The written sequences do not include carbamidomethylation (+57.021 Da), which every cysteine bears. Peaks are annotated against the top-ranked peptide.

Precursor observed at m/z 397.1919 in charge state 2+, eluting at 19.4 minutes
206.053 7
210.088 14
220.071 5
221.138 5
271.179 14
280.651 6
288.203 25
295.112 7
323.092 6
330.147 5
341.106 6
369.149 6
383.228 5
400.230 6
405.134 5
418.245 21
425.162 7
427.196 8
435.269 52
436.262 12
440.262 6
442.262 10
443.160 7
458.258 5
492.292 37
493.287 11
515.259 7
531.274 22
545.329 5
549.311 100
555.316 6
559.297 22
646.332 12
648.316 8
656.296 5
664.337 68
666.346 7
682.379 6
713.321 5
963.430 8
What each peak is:
ion	m/z
y2 +IR	288.203
y3 +F	435.269
y4 +G	492.292
y5 +G	549.311
y6 +D	664.337
y3-NH3	418.245
y6-H2O	646.332
b4-H2O	341.106
Possible peptides:
* EDGGFIR (confidence 99%)
Calculated mass: 792.3766 Da; Precursor error: -9.3 ppm; Explained intensity: 55%; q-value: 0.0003

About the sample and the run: Protein cleavage by trypsin. Source instrument: timsTOF Pro.